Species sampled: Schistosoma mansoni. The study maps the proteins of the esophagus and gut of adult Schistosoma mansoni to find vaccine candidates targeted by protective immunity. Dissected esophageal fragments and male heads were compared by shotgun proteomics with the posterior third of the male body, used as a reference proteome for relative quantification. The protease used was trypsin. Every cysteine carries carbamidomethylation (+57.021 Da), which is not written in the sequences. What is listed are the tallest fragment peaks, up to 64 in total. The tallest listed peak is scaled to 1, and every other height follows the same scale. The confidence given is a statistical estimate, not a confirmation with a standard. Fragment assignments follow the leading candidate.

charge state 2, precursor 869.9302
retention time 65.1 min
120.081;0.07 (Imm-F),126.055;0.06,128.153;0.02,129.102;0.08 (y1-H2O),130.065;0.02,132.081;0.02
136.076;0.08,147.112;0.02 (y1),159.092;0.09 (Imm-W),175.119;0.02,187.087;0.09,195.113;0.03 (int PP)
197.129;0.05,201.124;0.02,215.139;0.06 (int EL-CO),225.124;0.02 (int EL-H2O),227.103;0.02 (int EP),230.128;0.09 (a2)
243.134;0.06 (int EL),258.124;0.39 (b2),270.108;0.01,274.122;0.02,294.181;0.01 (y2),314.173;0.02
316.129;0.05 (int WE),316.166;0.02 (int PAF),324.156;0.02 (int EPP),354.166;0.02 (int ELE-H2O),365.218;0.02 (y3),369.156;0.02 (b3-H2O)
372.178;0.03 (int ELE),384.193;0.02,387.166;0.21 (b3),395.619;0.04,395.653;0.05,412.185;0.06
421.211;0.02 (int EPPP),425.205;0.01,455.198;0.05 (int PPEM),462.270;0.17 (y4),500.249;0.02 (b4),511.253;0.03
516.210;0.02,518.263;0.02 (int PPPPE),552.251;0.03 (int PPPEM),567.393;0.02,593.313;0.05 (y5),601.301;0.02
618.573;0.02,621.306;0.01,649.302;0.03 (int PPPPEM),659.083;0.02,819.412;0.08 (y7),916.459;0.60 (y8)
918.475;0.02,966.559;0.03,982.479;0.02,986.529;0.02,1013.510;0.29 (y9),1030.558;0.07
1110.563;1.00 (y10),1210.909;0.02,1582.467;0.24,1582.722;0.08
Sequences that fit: {"AWELEPPPPEMPAFK": "99%"}
Mods: none
Precursor mass error: +1.3 ppm
Explained intensity: 74%
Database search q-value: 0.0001
Neutral mass: 1737.846 Da